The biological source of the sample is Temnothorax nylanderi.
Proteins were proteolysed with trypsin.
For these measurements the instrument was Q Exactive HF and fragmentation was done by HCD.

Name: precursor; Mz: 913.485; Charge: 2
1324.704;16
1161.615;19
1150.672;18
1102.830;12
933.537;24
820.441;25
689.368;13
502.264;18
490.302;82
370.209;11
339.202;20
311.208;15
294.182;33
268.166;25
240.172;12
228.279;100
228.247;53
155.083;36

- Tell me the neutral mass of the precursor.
  Neutral mass: 1824.955 Da; formula: (m/z − 1.00728) × 2.

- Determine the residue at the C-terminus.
  K, that is, lysine.

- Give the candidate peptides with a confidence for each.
  GPLAYYEVLGC[Carbamidomethyl]IPVFK (99%)

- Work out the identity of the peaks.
  155.083,b2
240.172,a3
268.166,b3
294.182,y2
311.208,a4
339.202,b4
490.302,y4
502.264,b5
820.441,y7
933.537,y8
1161.615,y10
1324.704,y11

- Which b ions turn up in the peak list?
  b2, b3, b4 and b5.

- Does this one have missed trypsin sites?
  No missed sites.